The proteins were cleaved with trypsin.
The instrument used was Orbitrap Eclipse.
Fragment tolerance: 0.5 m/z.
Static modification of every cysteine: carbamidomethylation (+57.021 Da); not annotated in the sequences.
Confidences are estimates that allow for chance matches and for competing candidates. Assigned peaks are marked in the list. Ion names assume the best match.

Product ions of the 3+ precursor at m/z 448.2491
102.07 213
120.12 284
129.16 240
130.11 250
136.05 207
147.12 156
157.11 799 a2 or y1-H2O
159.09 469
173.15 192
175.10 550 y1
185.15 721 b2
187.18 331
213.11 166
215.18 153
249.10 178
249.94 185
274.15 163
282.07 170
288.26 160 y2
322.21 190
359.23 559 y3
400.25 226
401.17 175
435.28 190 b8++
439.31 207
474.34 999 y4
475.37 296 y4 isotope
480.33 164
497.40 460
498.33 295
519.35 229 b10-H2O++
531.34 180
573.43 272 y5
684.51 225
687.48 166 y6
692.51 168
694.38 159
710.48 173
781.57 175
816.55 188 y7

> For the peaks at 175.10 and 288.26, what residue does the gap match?
Spacing 113.16 -> leucine or isoleucine (L/I), residue mass 113.08.

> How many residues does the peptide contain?
Peptide length = 12 residues.

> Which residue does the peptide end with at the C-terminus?
Arginine [R].

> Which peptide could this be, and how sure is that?
AILTQENVDAIR
Confidence in the match: 0.99

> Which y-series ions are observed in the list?
y1, y2, y3, y4, y5, y6 and y7.

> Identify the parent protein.
Uncharacterized protein (TGME49_297810, A0A125YGW7), residues 127 to 138.